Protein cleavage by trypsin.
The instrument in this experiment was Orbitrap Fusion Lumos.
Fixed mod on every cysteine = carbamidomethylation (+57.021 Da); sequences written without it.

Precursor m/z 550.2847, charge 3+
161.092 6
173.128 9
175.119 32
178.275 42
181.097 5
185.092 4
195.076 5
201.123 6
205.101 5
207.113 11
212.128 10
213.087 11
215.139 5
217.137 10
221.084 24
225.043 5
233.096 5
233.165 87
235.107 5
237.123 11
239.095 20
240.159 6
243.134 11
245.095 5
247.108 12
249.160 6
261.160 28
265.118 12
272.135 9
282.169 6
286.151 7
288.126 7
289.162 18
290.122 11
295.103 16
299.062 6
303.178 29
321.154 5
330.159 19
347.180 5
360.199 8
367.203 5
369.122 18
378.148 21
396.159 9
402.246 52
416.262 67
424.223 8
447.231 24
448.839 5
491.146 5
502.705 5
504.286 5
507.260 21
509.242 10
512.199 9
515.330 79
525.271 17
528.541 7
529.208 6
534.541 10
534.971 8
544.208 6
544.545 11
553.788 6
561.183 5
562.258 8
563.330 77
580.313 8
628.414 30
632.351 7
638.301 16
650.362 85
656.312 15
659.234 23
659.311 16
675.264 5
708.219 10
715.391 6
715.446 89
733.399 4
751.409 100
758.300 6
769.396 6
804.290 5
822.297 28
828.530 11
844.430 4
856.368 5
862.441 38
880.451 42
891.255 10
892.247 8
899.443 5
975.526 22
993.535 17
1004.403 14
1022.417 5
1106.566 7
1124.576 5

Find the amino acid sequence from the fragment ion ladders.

The 3+ precursor ion, m/z 550.2847, has neutral mass 1647.832 Da.

y ions: C-terminus first, starting mass water plus a proton (19.018):
y1 175.119: +156.101 = R
y2 303.178: +128.059 = Q
y3 416.262: +113.084 = L/I
y4 563.330: +147.068 = F
y5 650.362: +87.032 = S
y6 751.409: +101.047 = T
y7 880.451: +129.042 = E
y8 993.535: +113.084 = L/I
y9 1124.576: +131.041 = M
From the end of the y ladder to the whole peptide (MH+): 524.26 = an unresolved gap

In the b series, reading runs from the N-terminus and begins at a proton (1.007):
b2 261.160: +260.153 = maybe F + L/I; order not shown
b3 424.223: +163.063 = Y
b4 525.271: +101.048 = T
b5 656.312: +131.041 = M
b6 769.396: +113.084 = L/I

Combined: (260.153 Da)YTMLETSFLQR. These steps give only the mass of each gap. Any L could be I.

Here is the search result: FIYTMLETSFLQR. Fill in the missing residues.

FI weighs 260.152, for the gap of 260.153.
Peptide mass: 1647.833 Da (calculated).

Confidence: 0.99
Assigned peaks: y1 +R (175.119), y2 +Q (303.178), y3 +L (416.262), y4 +F (563.330), y4++ (282.169), y5 +S (650.362), y6 +T (751.409), y7 +E (880.451), y8 +L (993.535), y9 +M (1124.576), b2 +FI (261.160), b3 +Y (424.223), b4 +T (525.271), b5 +M (656.312), b6 +L (769.396), y2-NH3 (286.151), y5-H2O (632.351), y6-H2O (733.399), y6-H2O++ (367.203), y7-H2O (862.441), y8-H2O (975.526), y9-H2O (1106.566), y9-H2O++ (553.788), b4-H2O (507.260), b5-H2O (638.301), a2 (233.165), int(TM-CO) (205.101), int(SF-CO) (207.113), int(LE-CO) (215.139), int(TM) (233.096), int(SF) (235.107), int(YT-CO) (237.123), int(LE) (243.134), int(YT-H2O) (247.108), int(YT) (265.118), int(YTM-H2O) (378.148), int(YTM) (396.159), int(IYTM) (509.242)